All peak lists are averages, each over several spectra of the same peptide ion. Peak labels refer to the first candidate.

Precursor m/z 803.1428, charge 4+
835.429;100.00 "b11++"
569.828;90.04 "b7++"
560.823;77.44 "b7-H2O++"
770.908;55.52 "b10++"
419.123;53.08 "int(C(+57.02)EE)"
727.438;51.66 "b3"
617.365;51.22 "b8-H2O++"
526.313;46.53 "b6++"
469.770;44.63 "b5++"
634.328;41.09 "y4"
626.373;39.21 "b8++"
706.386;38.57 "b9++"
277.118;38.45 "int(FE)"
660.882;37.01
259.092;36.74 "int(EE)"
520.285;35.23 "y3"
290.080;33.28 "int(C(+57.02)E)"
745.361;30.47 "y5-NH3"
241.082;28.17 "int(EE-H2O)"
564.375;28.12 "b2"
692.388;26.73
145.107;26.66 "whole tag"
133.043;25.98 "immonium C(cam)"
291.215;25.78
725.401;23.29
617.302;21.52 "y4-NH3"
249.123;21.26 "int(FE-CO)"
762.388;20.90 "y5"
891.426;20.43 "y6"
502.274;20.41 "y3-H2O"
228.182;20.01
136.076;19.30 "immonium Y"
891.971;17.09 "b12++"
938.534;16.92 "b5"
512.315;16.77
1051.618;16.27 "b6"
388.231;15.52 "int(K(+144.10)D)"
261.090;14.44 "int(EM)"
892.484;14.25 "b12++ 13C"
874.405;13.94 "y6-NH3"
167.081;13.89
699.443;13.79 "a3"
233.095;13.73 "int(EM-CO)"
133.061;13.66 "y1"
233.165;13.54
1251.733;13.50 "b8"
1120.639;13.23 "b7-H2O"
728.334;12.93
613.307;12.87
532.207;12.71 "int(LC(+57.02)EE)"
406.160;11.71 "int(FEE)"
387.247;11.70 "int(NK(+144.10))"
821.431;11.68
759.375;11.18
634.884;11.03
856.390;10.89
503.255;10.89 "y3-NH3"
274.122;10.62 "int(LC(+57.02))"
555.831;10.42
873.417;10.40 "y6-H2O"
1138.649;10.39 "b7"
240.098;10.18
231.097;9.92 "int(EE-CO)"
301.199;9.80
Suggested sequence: (+144.10)-FK(+144.10)YPNLSLC(+57.02)EELFEEMEQNK(+144.10)DN (99%)
Modified residues: an iTRAQ 4-plex tag on the N-terminus, an iTRAQ 4-plex tag on K2, carbamidomethylation on C9 and an iTRAQ 4-plex tag on K20; Formula: C133[13C]9H217N32[15N]3O45S2; Calculated mass: 3208.5422 Da; Order not shown by the fragments: F1-K2, P4-N5, F13-M16, K20-D21

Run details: The sample is from Plasmodium falciparum. Fragmentation method: HCD.